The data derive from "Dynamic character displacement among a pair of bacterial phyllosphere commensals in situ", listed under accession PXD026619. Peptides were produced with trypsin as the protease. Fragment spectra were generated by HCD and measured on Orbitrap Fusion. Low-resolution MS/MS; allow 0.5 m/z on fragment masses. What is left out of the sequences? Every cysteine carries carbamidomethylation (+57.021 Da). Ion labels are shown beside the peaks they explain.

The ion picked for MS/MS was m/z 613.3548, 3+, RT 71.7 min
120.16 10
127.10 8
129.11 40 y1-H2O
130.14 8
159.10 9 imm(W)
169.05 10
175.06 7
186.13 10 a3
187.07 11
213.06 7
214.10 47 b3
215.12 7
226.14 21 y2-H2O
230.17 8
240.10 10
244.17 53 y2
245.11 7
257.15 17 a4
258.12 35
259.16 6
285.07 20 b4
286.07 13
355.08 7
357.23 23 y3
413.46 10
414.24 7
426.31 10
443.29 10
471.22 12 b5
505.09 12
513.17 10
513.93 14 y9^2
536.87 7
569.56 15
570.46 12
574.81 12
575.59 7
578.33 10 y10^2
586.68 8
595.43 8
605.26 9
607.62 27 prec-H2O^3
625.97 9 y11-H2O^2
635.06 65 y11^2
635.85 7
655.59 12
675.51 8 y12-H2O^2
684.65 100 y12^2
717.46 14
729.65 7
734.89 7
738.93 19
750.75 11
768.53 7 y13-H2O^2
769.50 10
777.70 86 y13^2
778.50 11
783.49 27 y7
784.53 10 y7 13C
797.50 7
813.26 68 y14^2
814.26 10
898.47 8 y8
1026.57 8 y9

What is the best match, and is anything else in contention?
GGVAWVIEQDKGLKLPK
Assignment confidence: very strong, 99%